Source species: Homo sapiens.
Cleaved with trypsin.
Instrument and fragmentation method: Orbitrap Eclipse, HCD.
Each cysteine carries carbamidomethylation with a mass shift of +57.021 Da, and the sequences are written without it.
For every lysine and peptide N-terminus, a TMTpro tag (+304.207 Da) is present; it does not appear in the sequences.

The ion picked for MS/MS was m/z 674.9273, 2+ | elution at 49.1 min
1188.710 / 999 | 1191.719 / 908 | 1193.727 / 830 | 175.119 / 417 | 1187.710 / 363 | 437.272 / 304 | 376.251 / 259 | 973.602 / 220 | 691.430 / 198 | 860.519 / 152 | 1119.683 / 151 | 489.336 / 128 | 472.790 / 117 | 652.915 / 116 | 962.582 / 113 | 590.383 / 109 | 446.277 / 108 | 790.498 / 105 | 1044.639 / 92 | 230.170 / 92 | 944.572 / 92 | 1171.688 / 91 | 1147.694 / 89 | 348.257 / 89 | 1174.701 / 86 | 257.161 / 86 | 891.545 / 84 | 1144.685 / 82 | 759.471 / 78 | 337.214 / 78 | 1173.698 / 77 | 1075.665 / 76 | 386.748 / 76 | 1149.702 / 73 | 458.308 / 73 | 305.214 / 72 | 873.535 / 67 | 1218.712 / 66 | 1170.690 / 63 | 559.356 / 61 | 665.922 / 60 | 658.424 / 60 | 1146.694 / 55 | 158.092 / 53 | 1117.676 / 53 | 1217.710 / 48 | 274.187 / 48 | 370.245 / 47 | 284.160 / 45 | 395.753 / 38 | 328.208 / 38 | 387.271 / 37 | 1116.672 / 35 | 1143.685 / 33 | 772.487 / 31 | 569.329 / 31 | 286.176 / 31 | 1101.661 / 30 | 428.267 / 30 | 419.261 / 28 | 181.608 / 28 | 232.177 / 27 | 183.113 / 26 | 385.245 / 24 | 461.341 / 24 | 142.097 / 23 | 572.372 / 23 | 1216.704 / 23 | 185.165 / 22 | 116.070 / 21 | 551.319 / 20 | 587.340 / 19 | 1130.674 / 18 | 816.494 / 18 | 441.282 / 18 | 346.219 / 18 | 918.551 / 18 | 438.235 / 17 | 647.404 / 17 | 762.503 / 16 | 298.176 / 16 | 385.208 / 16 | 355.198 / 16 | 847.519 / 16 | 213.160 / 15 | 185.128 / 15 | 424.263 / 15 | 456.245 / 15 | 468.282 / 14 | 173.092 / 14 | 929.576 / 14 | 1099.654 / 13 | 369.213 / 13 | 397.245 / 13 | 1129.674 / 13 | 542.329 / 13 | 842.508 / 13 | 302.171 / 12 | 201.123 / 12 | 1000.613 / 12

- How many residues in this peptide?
  Number of residues: 10.

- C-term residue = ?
  Arginine, written R.

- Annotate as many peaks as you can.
  y1-17 at 158.092, y1 at 175.119, y2-17 at 257.161, y2 at 274.187, internal TTV-18 at 284.160, internal TAL at 286.176, internal TTV at 302.171, intact tag at 305.214, a1 at 348.257, y3-17 at 370.245, b1 at 376.251, internal VTAL at 385.245, y3 at 387.271, y4-17 at 441.282, y4 at 458.308, a2 at 461.341, b2 at 489.336, y5-17 at 542.329, y5 at 559.356, b3-18 at 572.372, b3 at 590.383, y6 at 658.424, p-18(2+) at 665.922, b4 at 691.430, y7 at 759.471, a5 at 762.503, b5-18 at 772.487, b5 at 790.498, y8-18 at 842.508, y8 at 860.519, b6-18 at 873.535, b6 at 891.545, b7-18 at 944.572, b7 at 962.582, y9 at 973.602, b8 at 1075.665

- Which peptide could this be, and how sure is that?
  ALTTVTALVR [0.99]